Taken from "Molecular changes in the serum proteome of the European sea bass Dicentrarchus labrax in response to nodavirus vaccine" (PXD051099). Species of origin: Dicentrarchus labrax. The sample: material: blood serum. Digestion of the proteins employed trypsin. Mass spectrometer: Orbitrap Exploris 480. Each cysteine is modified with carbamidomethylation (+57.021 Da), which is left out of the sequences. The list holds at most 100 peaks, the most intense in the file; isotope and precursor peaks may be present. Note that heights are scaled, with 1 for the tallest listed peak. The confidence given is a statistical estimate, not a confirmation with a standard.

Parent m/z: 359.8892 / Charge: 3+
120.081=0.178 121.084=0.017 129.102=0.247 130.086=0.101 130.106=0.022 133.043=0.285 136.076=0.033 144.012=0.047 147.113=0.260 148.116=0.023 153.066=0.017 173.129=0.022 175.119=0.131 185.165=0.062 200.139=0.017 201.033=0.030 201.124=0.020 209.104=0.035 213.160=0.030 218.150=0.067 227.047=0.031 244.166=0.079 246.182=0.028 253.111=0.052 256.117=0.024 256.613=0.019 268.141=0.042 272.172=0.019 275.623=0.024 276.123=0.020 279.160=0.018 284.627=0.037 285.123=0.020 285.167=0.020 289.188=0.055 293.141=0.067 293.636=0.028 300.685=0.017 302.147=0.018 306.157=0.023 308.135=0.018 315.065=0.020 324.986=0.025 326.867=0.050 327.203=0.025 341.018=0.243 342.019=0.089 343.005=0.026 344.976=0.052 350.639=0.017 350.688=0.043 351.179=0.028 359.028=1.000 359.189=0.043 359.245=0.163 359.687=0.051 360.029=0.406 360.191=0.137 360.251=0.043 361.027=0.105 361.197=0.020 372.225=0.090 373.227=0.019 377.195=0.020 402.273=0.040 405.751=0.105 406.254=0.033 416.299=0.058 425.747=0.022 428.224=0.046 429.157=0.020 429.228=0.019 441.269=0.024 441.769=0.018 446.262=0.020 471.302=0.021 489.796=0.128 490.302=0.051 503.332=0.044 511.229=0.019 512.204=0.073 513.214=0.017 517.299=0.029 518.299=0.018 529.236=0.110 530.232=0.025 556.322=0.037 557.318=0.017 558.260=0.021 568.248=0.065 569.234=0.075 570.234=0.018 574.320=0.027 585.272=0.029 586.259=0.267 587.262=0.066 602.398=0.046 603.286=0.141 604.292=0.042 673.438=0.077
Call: VPAHAVVTRK [99%]
Calculated monoisotopic mass: 1076.6455 Da
Mass error: +0.3 ppm
Fragment ions:
* 129.10 = y1-H2O
* 130.09 = y1-NH3
* 130.11 = y1-H2O M+1
* 147.11 = y1
* 148.12 = y1 M+1
* 279.16 = b6-H2O^2+
* 326.87 = y9^3+
* 327.20 = y9^3+ M+1
* 405.75 = y7^2+
* 406.25 = y7^2+ M+1
* 441.27 = y8^2+
* 441.77 = y8^2+ M+1
* 489.80 = y9^2+
* 490.30 = y9^2+ M+1
* 503.33 = y4
* 557.32 = b6-H2O
* 602.40 = y5
* 673.44 = y6